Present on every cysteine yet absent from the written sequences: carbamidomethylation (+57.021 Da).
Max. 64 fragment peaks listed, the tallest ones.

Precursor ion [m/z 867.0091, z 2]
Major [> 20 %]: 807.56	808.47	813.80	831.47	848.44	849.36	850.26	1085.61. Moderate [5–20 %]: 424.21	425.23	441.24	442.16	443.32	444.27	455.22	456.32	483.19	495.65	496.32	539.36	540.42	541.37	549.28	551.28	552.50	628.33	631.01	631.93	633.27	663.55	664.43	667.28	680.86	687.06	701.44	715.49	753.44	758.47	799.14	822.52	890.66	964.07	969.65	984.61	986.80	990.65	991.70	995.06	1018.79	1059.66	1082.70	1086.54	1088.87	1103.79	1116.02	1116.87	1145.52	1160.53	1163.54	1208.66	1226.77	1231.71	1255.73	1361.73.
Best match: not identified
Observed mass: 1732.004 Da

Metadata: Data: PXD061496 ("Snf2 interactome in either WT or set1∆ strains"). organism=Saccharomyces cerevisiae. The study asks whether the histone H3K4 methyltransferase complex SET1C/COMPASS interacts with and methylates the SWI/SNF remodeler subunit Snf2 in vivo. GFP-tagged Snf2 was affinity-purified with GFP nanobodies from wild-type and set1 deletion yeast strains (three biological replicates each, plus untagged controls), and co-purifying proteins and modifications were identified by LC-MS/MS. The sample: material: Snf2-GFP affinity purification; extract: GFP nanobody pull-down, in-gel trypsin digest. The proteins underwent trypsin digestion. The mass spectrometer used for acquisition was Orbitrap Fusion. Low-resolution MS/MS; allow 0.5 m/z on fragment masses.